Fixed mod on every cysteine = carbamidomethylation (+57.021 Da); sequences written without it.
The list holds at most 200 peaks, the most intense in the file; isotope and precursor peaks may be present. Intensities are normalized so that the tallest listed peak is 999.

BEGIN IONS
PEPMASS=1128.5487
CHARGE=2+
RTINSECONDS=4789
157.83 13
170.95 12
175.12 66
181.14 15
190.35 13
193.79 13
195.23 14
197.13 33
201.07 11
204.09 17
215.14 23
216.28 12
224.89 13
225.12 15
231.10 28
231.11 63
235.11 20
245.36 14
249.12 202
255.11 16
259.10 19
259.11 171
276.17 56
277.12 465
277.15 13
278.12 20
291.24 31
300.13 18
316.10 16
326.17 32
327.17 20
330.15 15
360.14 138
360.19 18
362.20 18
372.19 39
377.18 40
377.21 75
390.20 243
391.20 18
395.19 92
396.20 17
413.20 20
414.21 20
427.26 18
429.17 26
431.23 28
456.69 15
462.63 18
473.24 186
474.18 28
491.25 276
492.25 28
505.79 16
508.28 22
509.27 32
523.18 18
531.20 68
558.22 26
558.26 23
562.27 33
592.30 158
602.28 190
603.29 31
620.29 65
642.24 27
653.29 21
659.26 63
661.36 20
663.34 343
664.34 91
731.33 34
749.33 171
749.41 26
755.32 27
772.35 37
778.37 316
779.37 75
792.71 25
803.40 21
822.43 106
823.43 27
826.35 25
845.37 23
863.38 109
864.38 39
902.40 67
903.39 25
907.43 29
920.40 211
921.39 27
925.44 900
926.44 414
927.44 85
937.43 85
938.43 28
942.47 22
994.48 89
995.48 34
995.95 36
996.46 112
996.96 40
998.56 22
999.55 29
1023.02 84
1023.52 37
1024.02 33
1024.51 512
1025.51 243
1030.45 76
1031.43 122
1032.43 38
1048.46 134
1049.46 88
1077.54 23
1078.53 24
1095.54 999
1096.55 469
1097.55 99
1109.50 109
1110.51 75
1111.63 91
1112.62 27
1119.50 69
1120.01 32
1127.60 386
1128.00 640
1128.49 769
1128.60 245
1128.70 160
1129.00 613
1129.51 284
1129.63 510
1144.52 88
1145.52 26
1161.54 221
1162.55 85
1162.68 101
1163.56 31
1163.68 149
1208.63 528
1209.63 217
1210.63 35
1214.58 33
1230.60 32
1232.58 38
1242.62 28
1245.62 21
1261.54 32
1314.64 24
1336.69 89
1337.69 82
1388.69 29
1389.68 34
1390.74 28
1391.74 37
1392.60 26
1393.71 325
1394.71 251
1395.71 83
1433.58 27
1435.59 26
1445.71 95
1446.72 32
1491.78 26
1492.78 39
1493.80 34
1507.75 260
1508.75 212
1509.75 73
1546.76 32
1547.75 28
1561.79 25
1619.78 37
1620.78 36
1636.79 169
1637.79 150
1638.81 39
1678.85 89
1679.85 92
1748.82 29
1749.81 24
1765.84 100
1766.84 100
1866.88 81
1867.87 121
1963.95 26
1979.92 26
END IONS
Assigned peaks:
  175.12 y1 +R
  276.17 y2 +T
  377.21 y3 +T
  592.30 y5 +TN
  663.34 y6 +A
  778.37 y7 +D
  925.44 y8 +F
  1024.51 y9 +V
  1095.54 y10 +A
  1208.63 y11 +I
  1336.69 y12 +Q
  1393.71 y13 +G
  1507.75 y14 +N
  1636.79 y15 +E
  1866.88 y17 +TE
  277.12 b2 +(ac)-AY
  390.20 b3 +L
  491.25 b4 +T
  620.29 b5 +E
  749.33 b6 +E
  863.38 b7 +N
  920.40 b8 +G
  1048.46 b9 +Q
  1161.54 b10 +I
  1232.58 b11 +A
  1765.84 b16
  360.19 y3-NH3
  907.43 y8-H2O
  1077.54 y10-H2O
  259.11 b2-H2O
  372.19 b3-H2O
  473.24 b4-H2O
  602.28 b5-H2O
  731.33 b6-H2O
  845.37 b7-H2O
  902.40 b8-H2O
  1030.45 b9-H2O
  1031.43 b9-NH3
  1144.52 b10-NH3
  1214.58 b11-H2O
  249.12 a2
  362.20 a3
  197.13 int(LT-H2O)
  215.14 int(LT)
  231.10 int(TE)
  277.15 int(YL)
  300.13 int(NGQ)
  360.14 int(TEE)
  429.17 int(ENGQ)
  474.18 int(TEEN)
  278.12 b2 isotope
  391.20 b3 isotope
  492.25 b4 isotope
  603.29 b5-H2O isotope
  664.34 y6 isotope
  779.37 y7 isotope
  864.38 b7 isotope
  926.44 y8 isotope
  927.44 y8 2nd isotope
  1025.51 y9 isotope
  1032.43 b9-NH3 isotope
  1049.46 b9 isotope
  1096.55 y10 isotope
  1097.55 y10 2nd isotope
  1162.55 b10 isotope
  1163.56 b10 2nd isotope
  1209.63 y11 isotope
  1210.63 y11 2nd isotope
  1337.69 y12 isotope
  1394.71 y13 isotope
  1395.71 y13 2nd isotope
  1508.75 y14 isotope
  1509.75 y14 2nd isotope
  1637.79 y15 isotope
  1766.84 b16 isotope
  1867.87 y17 isotope
Peptide call: (ac)-AYLTEENGQIAVFDATNTTR, probability 0.99
Modifications: acetylation on the N-terminus; Precursor error: +5.4 ppm; Explained intensity: 61%; Backbone bonds with an ion: 18 of 19; Source protein: 6-phosphofructo-2-kinase/fructose-2,6-bisphosphatase 2 (PFKFB2, O60825); Species: Homo sapiens; Order not fixed by the main ion series: A1-Y2

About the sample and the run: Sample: Homo sapiens. The sample: strain: A549; material: cells; treatment: TNF-alpha; extract: FLAG-TNF receptor complex pull-down, in-gel digestion; method: SILAC labelling; fraction: 6. Peptides were generated by digestion with trypsin. Fragmentation used: HCD.